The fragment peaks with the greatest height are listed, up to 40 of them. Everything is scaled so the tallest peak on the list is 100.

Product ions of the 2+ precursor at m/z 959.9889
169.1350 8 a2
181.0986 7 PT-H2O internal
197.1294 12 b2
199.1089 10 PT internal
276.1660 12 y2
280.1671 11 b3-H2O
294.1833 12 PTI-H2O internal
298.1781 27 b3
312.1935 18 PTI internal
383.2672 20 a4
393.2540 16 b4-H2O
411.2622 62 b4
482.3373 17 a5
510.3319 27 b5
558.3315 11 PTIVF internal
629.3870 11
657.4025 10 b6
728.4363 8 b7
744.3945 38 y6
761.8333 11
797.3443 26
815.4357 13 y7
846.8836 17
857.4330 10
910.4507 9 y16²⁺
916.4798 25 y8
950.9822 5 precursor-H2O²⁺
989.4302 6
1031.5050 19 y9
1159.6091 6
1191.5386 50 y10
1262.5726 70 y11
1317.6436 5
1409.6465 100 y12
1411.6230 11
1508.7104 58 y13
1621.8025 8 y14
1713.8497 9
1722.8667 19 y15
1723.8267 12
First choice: VPTIVFAC[Carbamidomethyl]DTAPELETR [99%]
Modified residues: carbamidomethylation on C8; Monoisotopic mass: 1917.9506 Da; Precursor mass error: +6.6 ppm; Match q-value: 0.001; Taxon: Methylocystis rosea; Precursor neutral mass: 1917.963 Da

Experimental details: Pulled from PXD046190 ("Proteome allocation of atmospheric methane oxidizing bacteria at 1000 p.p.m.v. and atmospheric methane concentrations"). Species listed for the study: Methylocystis rosea SV97 and Methylocapsa palsarum. Recorded for this sample: strain: MG08; material: cells from filter culture. Proteolysis: trypsin. Mass spectrometer Orbitrap Exploris 480, fragmentation HCD.